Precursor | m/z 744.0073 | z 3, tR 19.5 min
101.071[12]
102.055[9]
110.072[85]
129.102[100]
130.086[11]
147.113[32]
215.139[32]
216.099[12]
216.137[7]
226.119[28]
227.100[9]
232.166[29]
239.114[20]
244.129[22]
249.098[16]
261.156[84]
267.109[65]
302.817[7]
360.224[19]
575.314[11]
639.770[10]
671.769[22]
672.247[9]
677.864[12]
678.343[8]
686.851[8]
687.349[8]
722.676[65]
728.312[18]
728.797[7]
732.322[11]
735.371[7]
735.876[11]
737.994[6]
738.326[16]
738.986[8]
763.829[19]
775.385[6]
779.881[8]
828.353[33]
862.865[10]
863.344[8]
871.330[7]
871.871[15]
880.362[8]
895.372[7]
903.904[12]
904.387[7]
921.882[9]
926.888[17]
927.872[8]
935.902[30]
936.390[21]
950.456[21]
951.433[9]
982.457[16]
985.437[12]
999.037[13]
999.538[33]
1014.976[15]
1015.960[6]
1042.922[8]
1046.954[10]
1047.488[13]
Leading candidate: HEM[Oxidation]EEAQERADIAESQVNK [almost certain, 99%]
Modifications: oxidation on M3
Elemental formula: C89H144N28O37S
Mass error: +1.5 ppm
Cleavages seen: 10 of 18
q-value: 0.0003
Measured neutral mass: 2229.000 Da
Identified fragments: 101.071 [imm. Q]; 102.055 [imm. E]; 110.072 [imm. H]; 129.102 [y1-H2O+]; 130.086 [y1-NH3+]; 147.113 [y1+]; 216.099 [internal SQ]; 239.114 [a2+]; 244.129 [y2-NH3+]; 249.098 [b2-H2O+]; 261.156 [y2+]; 267.109 [b2+]; 360.224 [y3+]; 575.314 [y5+]; 671.769 [b11++]; 722.676 [p-CH4SO+++]; 728.312 [b12++]; 735.371 [y13-H2O++]; 735.876 [y13-H2O++ 13C]; 737.994 [p-H2O+++]; 738.326 [p-NH3+++]; 763.829 [b13++]; 828.353 [b14++]; 862.865 [b15-H2O++]; 863.344 [b15-NH3++]; 871.330 [b7+]; 871.871 [b15++]; 926.888 [b16-H2O++]; 935.902 [b16++]; 950.456 [y17-CH4SO++]; 982.457 [y17++]; 985.437 [b17++]

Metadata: Source organism: Siniperca chuatsi. Sample details: material: fermented fish (Chouguiyu); treatment: spontaneous fermentation; time: 8 days fermentation; extract: peptide extract (0.01 M HCl, ethanol deproteinised). The analysis was done without digesting the sample with a protease. How were the spectra acquired? On Q Exactive HF, using HCD.